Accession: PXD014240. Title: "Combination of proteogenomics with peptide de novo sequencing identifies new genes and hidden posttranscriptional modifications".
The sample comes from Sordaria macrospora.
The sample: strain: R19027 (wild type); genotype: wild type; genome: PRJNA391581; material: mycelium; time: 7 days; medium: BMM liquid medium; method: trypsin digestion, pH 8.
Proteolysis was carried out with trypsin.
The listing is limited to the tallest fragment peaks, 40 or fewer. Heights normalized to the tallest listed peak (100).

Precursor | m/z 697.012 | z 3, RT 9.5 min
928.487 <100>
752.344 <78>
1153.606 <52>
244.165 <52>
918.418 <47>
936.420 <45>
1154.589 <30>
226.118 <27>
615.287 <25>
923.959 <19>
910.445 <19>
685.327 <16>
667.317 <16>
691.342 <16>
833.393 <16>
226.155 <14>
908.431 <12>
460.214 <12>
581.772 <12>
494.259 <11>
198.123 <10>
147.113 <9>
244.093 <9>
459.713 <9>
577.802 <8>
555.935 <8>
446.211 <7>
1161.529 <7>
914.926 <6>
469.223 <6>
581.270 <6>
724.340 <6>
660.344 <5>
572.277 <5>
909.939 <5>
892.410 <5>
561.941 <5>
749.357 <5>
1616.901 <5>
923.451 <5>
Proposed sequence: DQTNRHPSPQPTHVSYPK, fairly confident, 90%
Modifications: none
Formula: C90H137N29O29
Theoretical neutral mass: 2088.0137 Da
Share of listed intensity explained: 78%
Cleavages seen: 8 of 17
From protein: NAD-specific glutamate dehydrogenase (SMACR_01896, A0A8S8ZTD9)
Location: 61-78
Taxon: Sordaria macrospora
Peak annotations: y1+ = 147.11, int(PQ-CO) = 198.12, int(PQ) = 226.12, y2-H2O+ = 226.16, b2+ = 244.09, y2+ = 244.17, b8-H2O++ = 459.71, y4+ = 494.26, b10-H2O++ = 572.28, b10++ = 581.27, b5+ = 615.29, y12-H2O++ = 660.34, int(PTHVSY) = 685.33, p-NH3+++ = 691.34, b6+ = 752.34, b15-NH3++ = 833.39, a8+ = 908.43, b16-NH3++ = 914.93, b8-H2O+ = 918.42, b16++ = 923.45, y8+ = 928.49, b8+ = 936.42, y10+ = 1153.61, b10+ = 1161.53